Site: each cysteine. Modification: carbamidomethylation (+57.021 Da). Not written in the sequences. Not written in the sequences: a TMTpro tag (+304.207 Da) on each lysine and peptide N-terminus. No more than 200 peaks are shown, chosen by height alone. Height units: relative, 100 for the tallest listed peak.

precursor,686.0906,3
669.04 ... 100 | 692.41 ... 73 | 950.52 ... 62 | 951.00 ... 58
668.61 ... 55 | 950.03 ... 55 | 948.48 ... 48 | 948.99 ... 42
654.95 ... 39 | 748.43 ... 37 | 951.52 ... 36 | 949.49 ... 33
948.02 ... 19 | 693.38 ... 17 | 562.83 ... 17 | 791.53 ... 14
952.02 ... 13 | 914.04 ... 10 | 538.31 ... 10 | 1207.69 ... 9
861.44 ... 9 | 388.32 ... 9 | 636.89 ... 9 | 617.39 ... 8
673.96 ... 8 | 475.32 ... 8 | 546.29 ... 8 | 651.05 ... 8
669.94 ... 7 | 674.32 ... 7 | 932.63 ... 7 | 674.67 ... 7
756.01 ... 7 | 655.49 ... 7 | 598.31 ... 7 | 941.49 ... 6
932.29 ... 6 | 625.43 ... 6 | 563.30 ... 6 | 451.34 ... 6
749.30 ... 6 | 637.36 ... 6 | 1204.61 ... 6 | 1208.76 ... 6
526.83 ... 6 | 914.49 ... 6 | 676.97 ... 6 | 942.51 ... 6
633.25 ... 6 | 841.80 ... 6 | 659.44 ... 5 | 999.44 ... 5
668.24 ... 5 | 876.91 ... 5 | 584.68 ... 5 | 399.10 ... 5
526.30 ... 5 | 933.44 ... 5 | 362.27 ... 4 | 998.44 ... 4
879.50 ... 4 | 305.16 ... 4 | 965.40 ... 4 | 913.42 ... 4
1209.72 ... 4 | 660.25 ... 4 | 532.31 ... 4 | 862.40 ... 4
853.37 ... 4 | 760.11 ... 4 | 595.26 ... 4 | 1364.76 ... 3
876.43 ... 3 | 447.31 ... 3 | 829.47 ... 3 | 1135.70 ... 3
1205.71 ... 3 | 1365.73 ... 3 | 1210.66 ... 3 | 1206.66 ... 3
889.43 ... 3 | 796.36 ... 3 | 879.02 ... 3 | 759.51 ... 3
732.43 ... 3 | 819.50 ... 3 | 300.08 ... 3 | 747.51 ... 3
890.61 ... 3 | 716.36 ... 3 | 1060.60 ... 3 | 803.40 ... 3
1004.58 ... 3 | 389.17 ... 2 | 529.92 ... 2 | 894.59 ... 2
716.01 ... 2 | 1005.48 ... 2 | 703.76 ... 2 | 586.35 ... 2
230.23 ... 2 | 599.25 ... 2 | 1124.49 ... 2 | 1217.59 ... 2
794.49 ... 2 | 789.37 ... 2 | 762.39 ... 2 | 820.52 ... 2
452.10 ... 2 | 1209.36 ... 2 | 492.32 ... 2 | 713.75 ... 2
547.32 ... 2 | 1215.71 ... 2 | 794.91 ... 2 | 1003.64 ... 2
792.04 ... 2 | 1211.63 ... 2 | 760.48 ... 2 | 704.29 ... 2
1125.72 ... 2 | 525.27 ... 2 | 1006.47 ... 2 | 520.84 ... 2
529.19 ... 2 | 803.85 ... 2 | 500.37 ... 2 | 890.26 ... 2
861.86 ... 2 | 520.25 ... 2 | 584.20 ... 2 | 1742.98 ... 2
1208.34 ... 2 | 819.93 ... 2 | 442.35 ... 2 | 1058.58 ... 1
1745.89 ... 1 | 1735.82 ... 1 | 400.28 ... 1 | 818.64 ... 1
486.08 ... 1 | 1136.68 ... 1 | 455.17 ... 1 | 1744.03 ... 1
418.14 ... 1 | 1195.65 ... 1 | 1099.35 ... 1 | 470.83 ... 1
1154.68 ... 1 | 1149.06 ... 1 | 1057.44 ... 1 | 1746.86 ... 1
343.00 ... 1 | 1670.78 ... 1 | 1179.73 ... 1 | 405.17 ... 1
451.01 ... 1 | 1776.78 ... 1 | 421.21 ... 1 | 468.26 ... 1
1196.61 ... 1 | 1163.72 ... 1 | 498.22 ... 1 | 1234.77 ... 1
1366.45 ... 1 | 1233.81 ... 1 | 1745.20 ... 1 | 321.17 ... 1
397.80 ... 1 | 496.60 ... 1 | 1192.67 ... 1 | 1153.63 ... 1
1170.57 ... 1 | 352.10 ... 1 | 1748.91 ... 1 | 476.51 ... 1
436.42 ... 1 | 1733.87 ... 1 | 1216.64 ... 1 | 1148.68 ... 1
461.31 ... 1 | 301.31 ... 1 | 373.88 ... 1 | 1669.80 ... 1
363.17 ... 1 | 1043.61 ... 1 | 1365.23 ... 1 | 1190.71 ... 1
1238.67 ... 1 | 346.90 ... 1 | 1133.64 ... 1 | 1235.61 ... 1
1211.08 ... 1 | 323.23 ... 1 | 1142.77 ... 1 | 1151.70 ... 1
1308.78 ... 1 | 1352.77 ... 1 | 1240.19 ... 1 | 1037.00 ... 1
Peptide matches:
1. GIASDIAKPGSK, 99%
Chemical formula: C73[13C]21H161N17[15N]6O26 | Monoisotopic mass: 2055.2510 Da | Precursor mass error: -0.5 ppm | Precursor neutral mass: 2055.250 Da | Residues whose order the peaks leave open: none
Marked peaks:
692.41,y4+
654.95,y7++
748.43,b5+
693.38,y4+ M+1
562.83,y5++
791.53,y10++
538.31,y2+
861.44,b6+
673.96,b8-H2O++
475.32,b2+
546.29,b3+
932.63,b7+
756.01,y9++
598.31,y6++
451.34,y1+
749.30,b5+ M+1
633.25,b4+
933.44,b7+ M+1
362.27,b1+
760.11,b10++
595.26,y3+
1364.76,b8+
447.31,a2+
803.40,b11++
547.32,b3+ M+1
476.51,b2+ M+1
363.17,b1+ M+1

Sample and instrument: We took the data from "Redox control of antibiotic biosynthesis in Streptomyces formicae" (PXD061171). The sample comes from Streptomyces formicae. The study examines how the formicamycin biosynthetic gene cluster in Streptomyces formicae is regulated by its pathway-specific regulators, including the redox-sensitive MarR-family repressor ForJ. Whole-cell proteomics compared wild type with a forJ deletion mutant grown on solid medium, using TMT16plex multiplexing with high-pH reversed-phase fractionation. Conditions of this sample: material: whole-cell biomass; medium: SFM agar; time: 5 days growth. For digestion, trypsin was used. For these measurements the instrument was Orbitrap Eclipse and fragmentation was done by CID. Expect fragment mass errors of up to 0.5 m/z.